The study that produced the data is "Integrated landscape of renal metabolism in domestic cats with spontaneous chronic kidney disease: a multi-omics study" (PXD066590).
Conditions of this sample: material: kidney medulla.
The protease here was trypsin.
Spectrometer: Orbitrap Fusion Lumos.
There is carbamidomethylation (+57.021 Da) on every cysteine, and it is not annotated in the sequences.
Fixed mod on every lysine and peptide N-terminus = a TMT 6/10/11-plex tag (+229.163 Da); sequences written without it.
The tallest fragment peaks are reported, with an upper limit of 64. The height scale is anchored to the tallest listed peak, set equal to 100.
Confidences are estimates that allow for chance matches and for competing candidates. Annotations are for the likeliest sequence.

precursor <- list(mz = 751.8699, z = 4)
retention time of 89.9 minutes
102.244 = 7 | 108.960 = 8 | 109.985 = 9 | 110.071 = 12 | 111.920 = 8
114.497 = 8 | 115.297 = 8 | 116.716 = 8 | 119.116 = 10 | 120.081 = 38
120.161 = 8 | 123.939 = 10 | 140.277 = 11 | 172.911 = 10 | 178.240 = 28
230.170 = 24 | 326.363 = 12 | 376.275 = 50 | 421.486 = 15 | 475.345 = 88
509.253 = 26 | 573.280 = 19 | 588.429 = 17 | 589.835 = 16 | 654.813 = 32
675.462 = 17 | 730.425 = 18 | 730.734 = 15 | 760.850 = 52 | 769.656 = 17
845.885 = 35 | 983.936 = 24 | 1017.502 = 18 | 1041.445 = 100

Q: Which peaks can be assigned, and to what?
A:
1041.445 → b15^2+
475.345 → y2
760.850 → b10^2+
376.275 → y1
120.081 → imm(F)
845.885 → b12-H2O^2+
654.813 → b8^2+
509.253 → b6^2+
230.170 → cleaved tag
983.936 → b14^2+
573.280 → b7^2+
1017.502 → b6
588.429 → y3
675.462 → y4
110.071 → imm(H)

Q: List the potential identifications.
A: SHRYEDQYPDSTEEDFTSLVK
Reliability: 99%

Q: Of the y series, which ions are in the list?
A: y1, y2, y3 and y4.

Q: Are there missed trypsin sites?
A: The sequence shows 1: after R3.